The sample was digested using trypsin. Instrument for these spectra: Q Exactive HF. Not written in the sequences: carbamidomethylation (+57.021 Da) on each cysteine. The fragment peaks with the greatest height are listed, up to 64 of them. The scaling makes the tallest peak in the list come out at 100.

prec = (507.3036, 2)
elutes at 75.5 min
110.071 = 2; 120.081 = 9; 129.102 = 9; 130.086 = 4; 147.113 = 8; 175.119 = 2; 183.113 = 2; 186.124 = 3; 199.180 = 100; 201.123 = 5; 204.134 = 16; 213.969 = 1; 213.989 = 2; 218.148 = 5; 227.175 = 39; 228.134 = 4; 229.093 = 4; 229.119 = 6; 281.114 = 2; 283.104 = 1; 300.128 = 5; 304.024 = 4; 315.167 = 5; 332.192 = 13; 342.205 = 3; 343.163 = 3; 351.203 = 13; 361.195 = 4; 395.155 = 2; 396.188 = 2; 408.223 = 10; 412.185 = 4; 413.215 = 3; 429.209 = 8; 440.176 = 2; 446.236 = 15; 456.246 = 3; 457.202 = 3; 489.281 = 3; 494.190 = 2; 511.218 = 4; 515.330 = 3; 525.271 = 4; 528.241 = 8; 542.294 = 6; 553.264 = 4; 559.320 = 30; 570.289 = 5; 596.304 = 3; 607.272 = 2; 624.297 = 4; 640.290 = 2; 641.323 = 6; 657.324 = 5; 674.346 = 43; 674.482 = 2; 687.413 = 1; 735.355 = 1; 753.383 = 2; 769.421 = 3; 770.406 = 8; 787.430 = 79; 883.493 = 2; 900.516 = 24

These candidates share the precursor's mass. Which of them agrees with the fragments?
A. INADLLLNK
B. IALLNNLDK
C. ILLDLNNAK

Result: C, ILLDLNNAK. Matching b and y ions: 3 for A, 2 for B and 9 for C.

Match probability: 99%
Fragment assignments:
129.102,y1-H2O
130.086,y1-NH3
147.113,y1
199.180,a2
201.123,y2-NH3
218.148,y2
227.175,b2
228.134,int(LN)
229.093,int(NN)
229.119,int(LD)
300.128,int(NNA)
315.167,y3-NH3
332.192,y3
342.205,int(LLD)
343.163,int(DLN)
413.215,int(LNNA)
429.209,y4-NH3
446.236,y4
456.246,int(LDLN)
457.202,int(DLNN)
542.294,y5-NH3
559.320,y5
657.324,y6-NH3
674.346,y6
769.421,y7-H2O
770.406,y7-NH3
787.430,y7
883.493,y8-NH3
900.516,y8